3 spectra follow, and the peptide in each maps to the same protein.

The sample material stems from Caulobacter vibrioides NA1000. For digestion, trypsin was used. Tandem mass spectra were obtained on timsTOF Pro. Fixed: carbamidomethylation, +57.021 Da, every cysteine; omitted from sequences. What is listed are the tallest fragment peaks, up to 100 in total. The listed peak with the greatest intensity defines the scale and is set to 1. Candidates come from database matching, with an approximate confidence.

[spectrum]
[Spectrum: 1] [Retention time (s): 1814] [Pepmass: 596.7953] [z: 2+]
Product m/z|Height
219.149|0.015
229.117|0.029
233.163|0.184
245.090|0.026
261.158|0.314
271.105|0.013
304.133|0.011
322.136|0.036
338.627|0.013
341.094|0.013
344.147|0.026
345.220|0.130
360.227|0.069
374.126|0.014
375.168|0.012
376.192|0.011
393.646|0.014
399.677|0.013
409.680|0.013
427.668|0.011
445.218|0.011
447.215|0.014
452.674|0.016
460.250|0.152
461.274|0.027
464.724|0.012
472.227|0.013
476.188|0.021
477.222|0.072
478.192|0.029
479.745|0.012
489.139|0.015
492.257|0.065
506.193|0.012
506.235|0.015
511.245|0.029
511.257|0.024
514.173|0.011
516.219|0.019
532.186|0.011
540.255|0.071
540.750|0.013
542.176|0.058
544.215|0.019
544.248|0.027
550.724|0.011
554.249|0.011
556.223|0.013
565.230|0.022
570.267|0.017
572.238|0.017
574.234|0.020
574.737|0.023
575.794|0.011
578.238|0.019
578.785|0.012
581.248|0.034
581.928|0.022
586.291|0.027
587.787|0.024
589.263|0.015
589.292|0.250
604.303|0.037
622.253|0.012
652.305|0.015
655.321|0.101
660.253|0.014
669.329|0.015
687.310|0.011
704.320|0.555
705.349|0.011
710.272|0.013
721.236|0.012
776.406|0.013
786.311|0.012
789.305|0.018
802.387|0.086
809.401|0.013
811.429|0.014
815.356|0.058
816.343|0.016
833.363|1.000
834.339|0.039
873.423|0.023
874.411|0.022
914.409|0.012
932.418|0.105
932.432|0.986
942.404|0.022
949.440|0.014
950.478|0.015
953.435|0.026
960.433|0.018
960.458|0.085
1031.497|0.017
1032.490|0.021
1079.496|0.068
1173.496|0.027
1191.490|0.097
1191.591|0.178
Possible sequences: {"LFVEDEDAVR": "confident"}
Fragment matches: 229.117 -> int VE; 233.163 -> a2; 261.158 -> b2; 344.147 -> y6-NH3²⁺; 345.220 -> y3; 360.227 -> b3; 460.250 -> y4; 540.255 -> y9²⁺; 586.291 -> b5-H2O; 587.787 -> prec-H2O²⁺; 589.292 -> y5; 604.303 -> b5; 704.320 -> y6; 815.356 -> y7-H2O; 816.343 -> y7-NH3; 833.363 -> y7; 932.432 -> y8; 1079.496 -> y9

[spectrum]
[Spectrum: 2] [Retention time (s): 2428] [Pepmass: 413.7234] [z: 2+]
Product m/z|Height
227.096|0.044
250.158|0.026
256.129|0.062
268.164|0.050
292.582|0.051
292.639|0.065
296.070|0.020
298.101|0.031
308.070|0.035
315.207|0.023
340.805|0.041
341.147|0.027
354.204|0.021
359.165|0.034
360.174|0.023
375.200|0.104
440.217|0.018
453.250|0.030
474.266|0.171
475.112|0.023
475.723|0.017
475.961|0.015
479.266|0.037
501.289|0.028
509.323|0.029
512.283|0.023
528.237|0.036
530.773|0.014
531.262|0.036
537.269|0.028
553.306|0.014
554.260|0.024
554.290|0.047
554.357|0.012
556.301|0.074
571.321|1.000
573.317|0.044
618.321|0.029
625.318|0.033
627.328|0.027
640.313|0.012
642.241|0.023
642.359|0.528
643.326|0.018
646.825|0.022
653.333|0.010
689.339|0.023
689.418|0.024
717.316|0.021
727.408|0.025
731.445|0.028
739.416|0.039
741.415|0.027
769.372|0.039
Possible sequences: {"SPAPVAER": "confident"}
Fragment matches: 256.129 -> b3; 268.164 -> int APV; 375.200 -> y3; 474.266 -> y4; 553.306 -> y5-H2O; 554.290 -> y5-NH3; 571.321 -> y5; 642.359 -> y6; 739.416 -> y7

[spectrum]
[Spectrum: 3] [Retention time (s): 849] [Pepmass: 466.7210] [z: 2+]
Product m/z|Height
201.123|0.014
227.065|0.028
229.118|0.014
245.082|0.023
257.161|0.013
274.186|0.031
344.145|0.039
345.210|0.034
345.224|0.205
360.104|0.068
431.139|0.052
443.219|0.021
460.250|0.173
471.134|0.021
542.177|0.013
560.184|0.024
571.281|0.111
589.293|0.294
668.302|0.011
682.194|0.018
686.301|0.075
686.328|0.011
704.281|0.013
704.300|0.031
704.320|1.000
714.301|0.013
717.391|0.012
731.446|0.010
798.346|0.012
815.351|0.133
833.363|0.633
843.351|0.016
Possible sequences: {"VEDEDAVR": "confident"}
Fragment matches: 201.123 -> a2; 229.118 -> b2; 257.161 -> y2-NH3; 274.186 -> y2; 344.145 -> b3; 345.224 -> y3; 360.104 -> int DED; 431.139 -> int DEDA; 460.250 -> y4; 571.281 -> y5-H2O; 589.293 -> y5; 704.320 -> y6; 815.351 -> y7-H2O; 833.363 -> y7

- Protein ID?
  histidine kinase (cckA, A0A0H3C8Q4).

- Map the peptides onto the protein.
  SPAPVAER (182-189), LFVEDEDAVR (574-583), VEDEDAVR (576-583).

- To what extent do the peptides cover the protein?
  The sequence coverage is 18 of 691 residues, equal to 3%.